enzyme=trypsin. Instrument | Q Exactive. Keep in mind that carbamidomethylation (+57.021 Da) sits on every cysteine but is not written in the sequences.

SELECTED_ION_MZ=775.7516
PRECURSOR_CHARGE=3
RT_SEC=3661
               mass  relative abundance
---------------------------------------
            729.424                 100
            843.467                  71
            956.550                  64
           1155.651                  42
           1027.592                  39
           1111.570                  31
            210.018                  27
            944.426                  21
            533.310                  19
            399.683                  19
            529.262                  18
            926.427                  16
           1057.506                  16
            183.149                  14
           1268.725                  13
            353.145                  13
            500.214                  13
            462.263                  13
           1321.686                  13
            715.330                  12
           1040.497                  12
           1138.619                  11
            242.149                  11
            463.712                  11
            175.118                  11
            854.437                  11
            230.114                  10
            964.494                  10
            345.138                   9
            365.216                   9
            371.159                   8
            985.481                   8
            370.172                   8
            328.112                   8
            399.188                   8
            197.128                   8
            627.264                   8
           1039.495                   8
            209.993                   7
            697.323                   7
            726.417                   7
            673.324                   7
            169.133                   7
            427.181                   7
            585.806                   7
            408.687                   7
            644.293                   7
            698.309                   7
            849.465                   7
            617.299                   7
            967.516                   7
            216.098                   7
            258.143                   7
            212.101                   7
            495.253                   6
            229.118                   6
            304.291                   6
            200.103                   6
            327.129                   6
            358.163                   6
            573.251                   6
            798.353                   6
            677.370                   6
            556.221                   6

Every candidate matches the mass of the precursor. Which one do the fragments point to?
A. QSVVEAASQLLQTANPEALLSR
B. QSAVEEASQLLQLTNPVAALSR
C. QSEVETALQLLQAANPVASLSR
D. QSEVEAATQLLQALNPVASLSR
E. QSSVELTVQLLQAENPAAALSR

Option D. Looking at matched b and y ions, we get 2 for A, 4 for B, 9 for C, 17 for D and 3 for E.

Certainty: very high
Interpreted peaks: y7 at 729.424, y8 at 843.467, y9 at 956.550, y11 at 1155.651, y10 at 1027.592, b9 at 944.426, y5 at 533.310, b9-H2O at 926.427, b10 at 1057.506, y12 at 1268.725, y4 at 462.263, b7 at 715.330, b10-NH3 at 1040.497, y11-NH3 at 1138.619, internal-QL at 242.149, y1 at 175.118, internal-TQ at 230.114, b3 at 345.138, y7++ at 365.216, b3-NH3 at 328.112, internal-PV at 197.128, b6-NH3 at 627.264, b10-H2O at 1039.495, b7-H2O at 697.323, internal-PV-CO at 169.133, b4-NH3 at 427.181, b6 at 644.293, b7-NH3 at 698.309, b2 at 216.098, internal-VAS at 258.143, internal-NP at 212.101, internal-EV at 229.118, internal-QA at 200.103, b3-H2O at 327.129, internal-EVE at 358.163, b5 at 573.251, b8-H2O at 798.353, b5-NH3 at 556.221